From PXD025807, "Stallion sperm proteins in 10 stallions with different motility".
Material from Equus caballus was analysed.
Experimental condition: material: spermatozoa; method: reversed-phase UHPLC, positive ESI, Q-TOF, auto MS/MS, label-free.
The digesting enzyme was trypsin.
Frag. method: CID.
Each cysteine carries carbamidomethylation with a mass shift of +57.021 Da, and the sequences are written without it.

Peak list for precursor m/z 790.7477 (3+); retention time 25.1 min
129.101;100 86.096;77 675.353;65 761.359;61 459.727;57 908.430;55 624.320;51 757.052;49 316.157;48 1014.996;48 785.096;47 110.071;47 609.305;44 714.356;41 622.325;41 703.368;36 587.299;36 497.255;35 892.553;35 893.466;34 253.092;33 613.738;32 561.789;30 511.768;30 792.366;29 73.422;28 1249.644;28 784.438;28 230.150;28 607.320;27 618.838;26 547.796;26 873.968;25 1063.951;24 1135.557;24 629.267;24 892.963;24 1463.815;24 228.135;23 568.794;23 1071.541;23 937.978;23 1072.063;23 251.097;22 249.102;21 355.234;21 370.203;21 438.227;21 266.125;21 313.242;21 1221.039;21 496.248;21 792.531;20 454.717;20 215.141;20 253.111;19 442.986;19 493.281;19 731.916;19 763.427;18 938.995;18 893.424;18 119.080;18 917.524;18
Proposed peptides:
- TKLEDHLEGVINIFHQYSAR - 0.90
PTMs: none; Calculated monoisotopic mass: 2369.2128 Da; Matched intensity: 34%; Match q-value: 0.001; Protein: Protein S100 (S100A12, F6Z230); Neutral mass: 2369.221 Da; Stretches of unproven order: L3-D5, H6-V10, Y17-R20
Peak annotations:
- imm(L/I), 86.096
- b12(2+), 675.353
- y6, 761.359
- y7, 908.430
- y5, 624.320
- y19(3+), 757.052
- y3-NH3, 316.157
- imm(H), 110.071
- y18(3+), 714.356
- b5, 587.299
- b10(2+), 561.789
- b2, 230.150
- b15(2+), 873.968
- y9, 1135.557
- b16(2+), 937.978
- y4, 496.248
- y7(2+), 454.717